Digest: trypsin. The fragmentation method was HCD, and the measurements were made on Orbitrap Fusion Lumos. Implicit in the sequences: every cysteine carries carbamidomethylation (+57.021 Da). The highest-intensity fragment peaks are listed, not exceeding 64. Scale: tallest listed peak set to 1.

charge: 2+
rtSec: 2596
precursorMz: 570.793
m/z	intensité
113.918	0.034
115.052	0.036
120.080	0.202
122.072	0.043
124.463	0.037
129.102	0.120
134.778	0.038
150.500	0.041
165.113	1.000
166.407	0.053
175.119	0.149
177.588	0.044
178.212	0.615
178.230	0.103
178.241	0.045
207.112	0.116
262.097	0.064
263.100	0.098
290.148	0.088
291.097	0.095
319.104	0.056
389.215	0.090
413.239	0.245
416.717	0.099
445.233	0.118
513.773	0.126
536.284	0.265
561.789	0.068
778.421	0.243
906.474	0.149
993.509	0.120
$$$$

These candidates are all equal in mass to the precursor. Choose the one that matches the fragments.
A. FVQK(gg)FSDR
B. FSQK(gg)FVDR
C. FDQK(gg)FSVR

Best fit: B
b and y ions matched to peaks: 3 for A, 7 for B and 3 for C.

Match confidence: 0.99
Ion assignments: 120.080 imm. F, 175.119 y1, 207.112 a2, 290.148 y2, 389.215 y3, 445.233 y6-NH3(2+), 536.284 y4, 561.789 parent-H2O(2+), 778.421 y5, 906.474 y6, 993.509 y7